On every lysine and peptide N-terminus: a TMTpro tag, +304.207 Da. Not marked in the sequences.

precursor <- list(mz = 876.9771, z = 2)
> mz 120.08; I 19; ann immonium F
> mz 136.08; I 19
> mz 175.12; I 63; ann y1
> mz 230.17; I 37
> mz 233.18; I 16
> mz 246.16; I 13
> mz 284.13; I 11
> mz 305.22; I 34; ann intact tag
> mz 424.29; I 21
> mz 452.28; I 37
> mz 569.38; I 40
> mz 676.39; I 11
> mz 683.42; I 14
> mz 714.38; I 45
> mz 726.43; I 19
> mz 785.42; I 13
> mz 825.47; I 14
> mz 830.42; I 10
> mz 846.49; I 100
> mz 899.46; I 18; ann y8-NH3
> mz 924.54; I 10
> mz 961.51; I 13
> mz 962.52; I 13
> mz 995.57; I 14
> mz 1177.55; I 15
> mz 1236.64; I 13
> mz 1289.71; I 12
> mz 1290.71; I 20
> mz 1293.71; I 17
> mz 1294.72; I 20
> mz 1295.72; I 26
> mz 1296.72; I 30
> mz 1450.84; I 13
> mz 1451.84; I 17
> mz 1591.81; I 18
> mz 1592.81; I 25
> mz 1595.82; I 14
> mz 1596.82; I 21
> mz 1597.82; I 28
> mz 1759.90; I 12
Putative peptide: WQAFQAVVSEQR
Probability: 60%
Next best: something unlisted (40%)
Neutral mass: 1751.940 Da

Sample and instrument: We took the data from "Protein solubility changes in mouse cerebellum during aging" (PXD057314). The sample originates from Mus musculus. The study examines how protein solubility in mouse cerebellum changes with age, profiling soluble and insoluble (insolubilome) tissue fractions. Samples were pooled in one 18-plex TMT set, and each run is one basic pH reverse phase fraction of that pooled mix. Sample conditions: run type: fraction series; material: cerebellum; fraction: 20. Digestion: trypsin. Precursors were fragmented using HCD; instrument: Orbitrap Exploris 480.